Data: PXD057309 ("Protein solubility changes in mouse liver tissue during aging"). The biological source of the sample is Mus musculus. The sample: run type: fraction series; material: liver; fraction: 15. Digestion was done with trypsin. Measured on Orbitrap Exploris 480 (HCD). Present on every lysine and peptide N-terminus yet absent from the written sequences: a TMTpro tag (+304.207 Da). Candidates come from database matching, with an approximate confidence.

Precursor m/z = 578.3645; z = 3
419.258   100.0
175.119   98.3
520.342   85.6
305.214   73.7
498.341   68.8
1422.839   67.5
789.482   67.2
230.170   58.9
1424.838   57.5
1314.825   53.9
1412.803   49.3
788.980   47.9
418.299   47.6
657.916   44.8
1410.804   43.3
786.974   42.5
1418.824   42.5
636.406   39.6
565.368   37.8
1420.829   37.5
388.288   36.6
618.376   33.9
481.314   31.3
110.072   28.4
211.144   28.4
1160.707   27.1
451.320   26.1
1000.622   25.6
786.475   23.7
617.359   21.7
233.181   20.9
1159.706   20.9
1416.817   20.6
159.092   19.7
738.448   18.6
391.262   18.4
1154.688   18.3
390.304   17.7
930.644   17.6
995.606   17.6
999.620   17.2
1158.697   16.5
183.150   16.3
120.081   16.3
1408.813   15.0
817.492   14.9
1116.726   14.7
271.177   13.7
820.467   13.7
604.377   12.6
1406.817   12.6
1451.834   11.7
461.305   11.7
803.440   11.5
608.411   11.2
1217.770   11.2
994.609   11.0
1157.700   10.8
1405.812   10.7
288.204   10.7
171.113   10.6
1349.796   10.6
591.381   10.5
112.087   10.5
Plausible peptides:
#1 NPTWKPLIR [firm]
Molecular formula: C69[13C]14H135N17[15N]4O18
Theoretical neutral mass: 1732.0645 Da
Explained intensity: 34%
Cleavages seen: 7 of 8
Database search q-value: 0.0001
Organism: Mus musculus
Stretches of unproven order: P6-L7
Annotation: y1 at 175.119; y2 at 288.204; y4 at 498.341; y5 at 930.644; y6 at 1116.726; y7 at 1217.770; y8 at 1314.825; y8(2+) at 657.916; b1 at 419.258; b3 at 617.359; b4 at 803.440; b5(2+) at 618.376; y2-NH3 at 271.177; y4-NH3 at 481.314; a1 at 391.262; int(PTWK) at 817.492; imm R-NH3 at 112.087; imm W at 159.092; cleaved tag at 305.214